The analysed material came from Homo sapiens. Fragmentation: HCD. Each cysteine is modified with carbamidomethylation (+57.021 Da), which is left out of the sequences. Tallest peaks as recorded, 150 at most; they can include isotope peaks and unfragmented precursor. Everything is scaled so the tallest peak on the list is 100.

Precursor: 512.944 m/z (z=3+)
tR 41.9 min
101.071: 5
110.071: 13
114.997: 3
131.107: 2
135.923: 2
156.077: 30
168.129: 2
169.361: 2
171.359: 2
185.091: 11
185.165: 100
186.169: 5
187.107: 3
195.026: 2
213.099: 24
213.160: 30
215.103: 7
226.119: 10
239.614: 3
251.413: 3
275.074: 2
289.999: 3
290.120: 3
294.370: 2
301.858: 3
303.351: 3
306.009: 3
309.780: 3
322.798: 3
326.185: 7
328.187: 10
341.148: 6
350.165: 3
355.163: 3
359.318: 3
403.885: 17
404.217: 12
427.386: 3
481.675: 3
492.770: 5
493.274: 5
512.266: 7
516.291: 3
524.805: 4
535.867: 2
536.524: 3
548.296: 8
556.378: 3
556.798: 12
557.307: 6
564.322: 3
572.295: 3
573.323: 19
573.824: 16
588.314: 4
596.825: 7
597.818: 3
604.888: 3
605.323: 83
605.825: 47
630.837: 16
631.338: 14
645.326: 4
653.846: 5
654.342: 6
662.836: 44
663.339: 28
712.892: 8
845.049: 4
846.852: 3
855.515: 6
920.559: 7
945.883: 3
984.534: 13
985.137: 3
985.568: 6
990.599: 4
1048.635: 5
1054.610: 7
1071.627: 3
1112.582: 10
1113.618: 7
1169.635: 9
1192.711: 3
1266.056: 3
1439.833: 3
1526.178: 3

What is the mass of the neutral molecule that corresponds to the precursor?
1535.810 Da, where the mass equals 3 times (m/z − 1.00728).

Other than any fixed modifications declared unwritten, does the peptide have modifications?
Yes. Reportable: oxidation on M7.

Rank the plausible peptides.
LVDPQEM[Oxidation]LRLLGH (99%)

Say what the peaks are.
* 101.071 = Imm-Q
* 110.071 = Imm-H
* 156.077 = y_1+
* 185.165 = a_2+
* 186.169 = a_2+ isotope
* 187.107 = int. VD-CO
* 213.099 = y_2+
* 213.160 = b_2+
* 215.103 = int. VD
* 226.119 = int. PQ
* 326.185 = y_3+
* 328.187 = b_3+
* 341.148 = int. DPQ
* 355.163 = int. PQE
* 403.885 = y_10+++
* 404.217 = y_10+++ isotope
* 492.770 = y_8++
* 493.274 = y_8++ isotope
* 556.798 = y_9++
* 573.323 = y_10-CH4SO++
* 573.824 = y_10-CH4SO++ isotope
* 597.818 = b_10-NH3++
* 605.323 = y_10++
* 605.825 = y_10++ isotope
* 630.837 = y_11-CH4SO++
* 631.338 = y_11-CH4SO++ isotope
* 662.836 = y_11++
* 663.339 = y_11++ isotope
* 984.534 = y_8+
* 1112.582 = y_9+